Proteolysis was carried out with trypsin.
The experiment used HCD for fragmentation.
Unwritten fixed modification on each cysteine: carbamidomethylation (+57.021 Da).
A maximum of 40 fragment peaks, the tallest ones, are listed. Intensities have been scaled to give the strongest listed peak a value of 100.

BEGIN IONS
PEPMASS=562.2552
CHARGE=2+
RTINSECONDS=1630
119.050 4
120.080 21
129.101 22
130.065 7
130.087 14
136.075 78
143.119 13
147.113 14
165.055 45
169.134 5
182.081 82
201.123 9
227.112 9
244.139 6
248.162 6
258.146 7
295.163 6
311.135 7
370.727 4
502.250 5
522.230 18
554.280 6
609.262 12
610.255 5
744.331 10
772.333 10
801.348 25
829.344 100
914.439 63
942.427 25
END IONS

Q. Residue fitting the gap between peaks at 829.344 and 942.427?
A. Peak-to-peak difference 113.083; matches leucine or isoleucine (L/I), residue mass 113.084.

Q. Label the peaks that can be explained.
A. 136.075 is imm Y, 182.081 is y1, 227.112 is b2-NH3, 244.139 is b2, 295.163 is y2, 522.230 is b4, 609.262 is b5, 744.331 is a6, 772.333 is b6, 801.348 is a7, 829.344 is b7, 914.439 is a8, 942.427 is b8

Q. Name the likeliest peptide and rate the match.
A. SRYDSYGLY 0.99

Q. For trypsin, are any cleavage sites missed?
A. The count is 1, after R2.

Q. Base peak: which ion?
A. m/z 829.344 is identified as b7, representing the first 7 residues (SRYDSYG), charge 1+.

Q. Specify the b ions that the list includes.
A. b2, b4, b5, b6, b7 and b8.

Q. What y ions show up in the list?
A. y1 and y2.